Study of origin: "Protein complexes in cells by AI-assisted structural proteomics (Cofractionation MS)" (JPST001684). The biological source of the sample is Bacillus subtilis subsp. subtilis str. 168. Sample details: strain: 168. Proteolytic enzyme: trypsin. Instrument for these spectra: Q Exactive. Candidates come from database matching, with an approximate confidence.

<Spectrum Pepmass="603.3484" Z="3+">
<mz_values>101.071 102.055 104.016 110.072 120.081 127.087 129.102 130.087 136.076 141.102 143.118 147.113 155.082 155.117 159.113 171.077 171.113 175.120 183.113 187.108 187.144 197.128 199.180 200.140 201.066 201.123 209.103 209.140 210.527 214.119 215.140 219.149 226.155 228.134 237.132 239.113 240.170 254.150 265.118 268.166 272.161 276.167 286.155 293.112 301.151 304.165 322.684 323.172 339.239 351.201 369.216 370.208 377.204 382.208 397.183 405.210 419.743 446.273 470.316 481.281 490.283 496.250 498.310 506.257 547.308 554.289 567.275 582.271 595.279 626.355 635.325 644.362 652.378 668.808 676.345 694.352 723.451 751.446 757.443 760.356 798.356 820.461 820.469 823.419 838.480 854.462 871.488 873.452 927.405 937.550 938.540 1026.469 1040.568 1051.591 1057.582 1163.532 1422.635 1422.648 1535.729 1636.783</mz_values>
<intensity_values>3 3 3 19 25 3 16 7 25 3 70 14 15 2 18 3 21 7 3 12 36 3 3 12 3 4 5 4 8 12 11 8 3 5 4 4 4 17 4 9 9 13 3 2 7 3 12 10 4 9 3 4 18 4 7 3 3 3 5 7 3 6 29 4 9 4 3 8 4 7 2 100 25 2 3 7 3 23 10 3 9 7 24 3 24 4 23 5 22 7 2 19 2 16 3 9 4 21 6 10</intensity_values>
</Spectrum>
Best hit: KGVNVPGVSVNLPGITEK (near certain, 99%)
Molecular formula: C80H138N22O25 | Mass error: +1.7 ppm | Matched intensity: 41% | Bonds covered: 10 of 17 | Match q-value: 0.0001 | Source protein: Pyruvate kinase (pyk, P80885)
Annotated peaks:
E immonium 102.055
y1-H2O 129.102
y1-NH3 130.087
y1 147.113
y4-NH3^2 237.132
int. VPG 254.150
b3-NH3 268.166
int. GIT 272.161
int. SVN 301.151
y6^2 322.684
int. PGIT 369.216
int. GVNV 370.208
y3 377.204
b4-NH3 382.208
b9^2 419.743
b5-NH3 481.281
y4 490.283
y5 547.308
int. PGVSVN 554.289
y6-H2O 626.355
y6 644.362
b7 652.378
a8 723.451
b8 751.446
y7 757.443
b9-H2O 820.469
b9 838.480
y8-NH3 854.462
y8 871.488
b10 937.550
y10-NH3 1040.568
b11 1051.591
y10 1057.582